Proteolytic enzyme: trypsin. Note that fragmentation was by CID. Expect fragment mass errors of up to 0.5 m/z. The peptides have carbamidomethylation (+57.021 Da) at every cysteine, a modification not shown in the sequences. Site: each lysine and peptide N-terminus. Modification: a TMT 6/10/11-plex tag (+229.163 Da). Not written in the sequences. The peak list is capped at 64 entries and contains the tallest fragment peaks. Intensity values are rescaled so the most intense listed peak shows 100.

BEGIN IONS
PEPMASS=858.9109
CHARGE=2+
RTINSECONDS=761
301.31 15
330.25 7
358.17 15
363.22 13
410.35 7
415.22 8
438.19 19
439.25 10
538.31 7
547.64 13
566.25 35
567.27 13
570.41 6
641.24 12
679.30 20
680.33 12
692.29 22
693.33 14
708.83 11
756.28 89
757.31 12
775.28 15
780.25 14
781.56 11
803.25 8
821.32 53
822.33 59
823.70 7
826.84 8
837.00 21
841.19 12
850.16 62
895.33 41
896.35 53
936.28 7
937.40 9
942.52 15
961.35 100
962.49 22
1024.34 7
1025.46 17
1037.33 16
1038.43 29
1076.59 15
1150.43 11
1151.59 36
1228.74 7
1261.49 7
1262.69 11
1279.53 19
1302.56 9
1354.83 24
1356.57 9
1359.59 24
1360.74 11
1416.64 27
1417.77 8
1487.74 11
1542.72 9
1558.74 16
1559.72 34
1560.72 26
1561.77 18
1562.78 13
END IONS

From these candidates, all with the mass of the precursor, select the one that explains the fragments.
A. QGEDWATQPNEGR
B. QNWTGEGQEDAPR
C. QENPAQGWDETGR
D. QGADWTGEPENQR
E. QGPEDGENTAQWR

Choose E, QGPEDGENTAQWR.

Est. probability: 99%
Identified fragments:
  775.28 y6
  961.35 y8 +GE
  1076.59 y9 +D
  1302.56 y11 +PE
  1359.59 y12 +G
  358.17 b1 +Q
  415.22 b2 +G
  641.24 b4 +PE
  756.28 b5 +D
  942.52 b7 +GE
  1228.74 b10 +NTA
  1356.57 b11 +Q
  1542.72 b12 +W
  1038.43 b8-18
  330.25 a1
  850.16 parent-18^2+
  757.31 b5 iso1
  962.49 y8 iso1
  1360.74 y12 iso1